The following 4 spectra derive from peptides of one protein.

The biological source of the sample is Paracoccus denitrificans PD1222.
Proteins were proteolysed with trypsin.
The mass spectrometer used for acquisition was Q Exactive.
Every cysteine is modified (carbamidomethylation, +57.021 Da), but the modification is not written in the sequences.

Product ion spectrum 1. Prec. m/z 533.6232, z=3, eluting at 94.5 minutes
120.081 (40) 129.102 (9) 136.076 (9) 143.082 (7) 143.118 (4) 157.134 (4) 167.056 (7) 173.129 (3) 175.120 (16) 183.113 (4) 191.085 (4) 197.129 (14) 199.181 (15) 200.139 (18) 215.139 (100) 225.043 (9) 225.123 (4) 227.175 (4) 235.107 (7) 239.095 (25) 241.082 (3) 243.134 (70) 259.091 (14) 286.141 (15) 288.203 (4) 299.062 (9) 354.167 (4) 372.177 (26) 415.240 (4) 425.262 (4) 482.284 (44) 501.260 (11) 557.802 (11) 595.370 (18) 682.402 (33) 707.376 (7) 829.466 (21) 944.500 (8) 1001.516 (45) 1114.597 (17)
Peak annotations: 175.120: y1 +R, 288.203: y2 +L, 425.262: y3 +H, 482.284: y4 +G, 595.370: y5 +I, 682.402: y6 +S, 829.466: y7 +F, 415.240: y7++, 944.500: y8 +D, 1001.516: y9 +G, 501.260: y9++, 1114.597: y10 +L, 557.802: y10++, 243.134: b2 +LE, 372.177: b3 +E, 225.123: b2-H2O, 354.167: b3-H2O, 215.139: a2, 199.181: internal LL-CO, 227.175: internal LL, 235.107: internal FS, 241.082: internal EE-H2O, 259.091: internal EE, 286.141: internal LGD, 120.081: Imm-F
ID: LEELLGDFSIGHLR (99%)

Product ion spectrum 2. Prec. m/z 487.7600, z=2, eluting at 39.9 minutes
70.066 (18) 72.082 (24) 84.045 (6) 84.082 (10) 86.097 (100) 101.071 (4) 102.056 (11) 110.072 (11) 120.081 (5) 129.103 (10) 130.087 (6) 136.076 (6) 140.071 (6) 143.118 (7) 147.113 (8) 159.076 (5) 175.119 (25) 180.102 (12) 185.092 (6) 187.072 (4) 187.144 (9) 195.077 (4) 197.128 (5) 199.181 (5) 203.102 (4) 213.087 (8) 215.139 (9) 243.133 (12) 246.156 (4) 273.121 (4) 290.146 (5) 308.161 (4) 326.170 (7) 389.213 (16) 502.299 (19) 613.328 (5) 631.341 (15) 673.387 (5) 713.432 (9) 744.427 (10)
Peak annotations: 175.119: y1 +R, 290.146: y2 +D, 389.213: y3 +V, 502.299: y4 +I, 631.341: y5 +E, 744.427: y6 +L, 273.121: y2-NH3, 613.328: y5-H2O, 213.087: b2-H2O, 326.170: b3-H2O, 102.056: a1, 203.102: a2, 187.144: internal TL-CO, 197.128: internal TL-H2O, 215.139: internal TL, 243.133: internal LE, 72.082: Imm-V, 84.045: Imm-E-H2O, 86.097: Imm-L/I
ID: ETLEIVDR (99%)

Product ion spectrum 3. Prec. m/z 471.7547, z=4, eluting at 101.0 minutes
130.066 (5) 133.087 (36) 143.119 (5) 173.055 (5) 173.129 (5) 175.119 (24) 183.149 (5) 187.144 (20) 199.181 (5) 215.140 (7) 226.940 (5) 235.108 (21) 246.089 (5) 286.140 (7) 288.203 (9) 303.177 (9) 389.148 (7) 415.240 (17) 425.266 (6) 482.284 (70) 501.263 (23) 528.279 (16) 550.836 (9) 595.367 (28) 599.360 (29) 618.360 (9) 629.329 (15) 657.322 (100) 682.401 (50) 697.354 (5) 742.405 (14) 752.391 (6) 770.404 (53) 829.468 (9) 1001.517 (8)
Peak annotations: 175.119: y1 +R, 288.203: y2 +L, 425.266: y3 +H, 482.284: y4 +G, 595.367: y5 +I, 682.401: y6 +S, 829.468: y7 +F, 415.240: y7++, 1001.517: y9 +GD, 501.263: y9++, 528.279: b4, 657.322: b5 +E, 770.404: b6 +L, 752.391: b6-H2O, 629.329: a5, 173.055: internal GD, 235.108: internal FS, 286.140: internal LGD
ID: ERLEELLGDFSIGHLR (99%)

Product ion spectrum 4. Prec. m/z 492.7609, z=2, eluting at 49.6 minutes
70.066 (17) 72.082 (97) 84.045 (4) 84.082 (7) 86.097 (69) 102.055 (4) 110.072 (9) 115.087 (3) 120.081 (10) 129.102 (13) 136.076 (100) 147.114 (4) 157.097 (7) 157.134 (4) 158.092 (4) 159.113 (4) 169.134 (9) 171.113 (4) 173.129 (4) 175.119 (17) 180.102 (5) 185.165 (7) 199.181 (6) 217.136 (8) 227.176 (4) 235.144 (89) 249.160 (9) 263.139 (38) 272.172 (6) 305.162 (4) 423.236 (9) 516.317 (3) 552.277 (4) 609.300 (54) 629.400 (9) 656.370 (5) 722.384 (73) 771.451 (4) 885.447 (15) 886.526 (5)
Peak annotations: 175.119: y1 +R, 423.236: y3 +TF, 552.277: y4 +E, 609.300: y5 +G, 722.384: y6 +L, 885.447: y7 +Y, 263.139: b2 +VY, 158.092: y1-NH3, 305.162: y2-NH3, 235.144: a2, 171.113: internal LG, 72.082: Imm-V, 84.045: Imm-E-H2O, 86.097: Imm-L/I, 102.055: Imm-E, 120.081: Imm-F, 136.076: Imm-Y
ID: VYLGETFR (99%)

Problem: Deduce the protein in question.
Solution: Lipopolysaccharide export system ATP-binding protein LptB (Pden_2605, A1B598).

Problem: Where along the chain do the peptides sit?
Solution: ERLEELLGDFSIGHLR (118-133), LEELLGDFSIGHLR (120-133), ETLEIVDR (201-208), VYLGETFR (235-242).

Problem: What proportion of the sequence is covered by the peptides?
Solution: The protein has 244 residues and they cover 32 of them (13%).